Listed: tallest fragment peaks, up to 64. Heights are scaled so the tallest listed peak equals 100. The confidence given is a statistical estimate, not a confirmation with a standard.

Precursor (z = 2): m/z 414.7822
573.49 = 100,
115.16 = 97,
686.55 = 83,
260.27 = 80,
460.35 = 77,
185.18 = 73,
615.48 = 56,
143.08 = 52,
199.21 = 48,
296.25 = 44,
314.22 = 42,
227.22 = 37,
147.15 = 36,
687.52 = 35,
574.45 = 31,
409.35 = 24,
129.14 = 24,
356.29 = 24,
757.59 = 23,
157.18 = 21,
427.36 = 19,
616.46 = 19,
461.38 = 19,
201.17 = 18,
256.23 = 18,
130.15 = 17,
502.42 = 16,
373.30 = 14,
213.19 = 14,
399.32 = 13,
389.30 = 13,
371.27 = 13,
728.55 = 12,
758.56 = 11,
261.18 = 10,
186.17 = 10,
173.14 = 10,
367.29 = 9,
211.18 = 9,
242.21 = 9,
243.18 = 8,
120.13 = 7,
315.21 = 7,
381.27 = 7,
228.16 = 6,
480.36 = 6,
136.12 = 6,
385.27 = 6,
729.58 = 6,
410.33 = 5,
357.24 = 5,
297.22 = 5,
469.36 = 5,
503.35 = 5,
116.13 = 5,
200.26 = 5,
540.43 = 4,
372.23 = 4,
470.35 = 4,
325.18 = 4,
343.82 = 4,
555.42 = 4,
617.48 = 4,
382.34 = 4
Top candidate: AALLSIIK
Est. probability: 0.99
Monoisotopic mass: 827.5480 Da
Mass error: +2.2 ppm
Explained intensity: 53%
Bonds covered: 7 of 7
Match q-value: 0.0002
Organism: Nitrosopumilus maritimus
Neutral mass: 827.550 Da
Fragment ions: 573.49 y5 | 115.16 a2 | 686.55 y6 | 260.27 y2 | 460.35 y4 | 143.08 b2 | 147.15 y1 | 687.52 y6 isotope | 574.45 y5 isotope | 129.14 y1-H2O | 356.29 y3-NH3 | 757.59 y7 | 461.38 y4 isotope | 256.23 b3 | 373.30 y3 | 758.56 y7 isotope | 242.21 y2-H2O | 357.24 y3-NH3 isotope | 343.82 y6++ | 555.42 y5-H2O

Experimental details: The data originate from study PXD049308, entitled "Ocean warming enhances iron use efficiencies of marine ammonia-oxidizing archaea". The analysed material came from Nitrosopumilus maritimus SCM1. Experimental condition: strain: SCM1; material: whole cells; medium: trace metal clean medium with 1 mM ammonia. Cleavage enzyme: trypsin. Source instrument: Orbitrap Fusion. Fragment masses are of low resolution, good to about 0.5 m/z.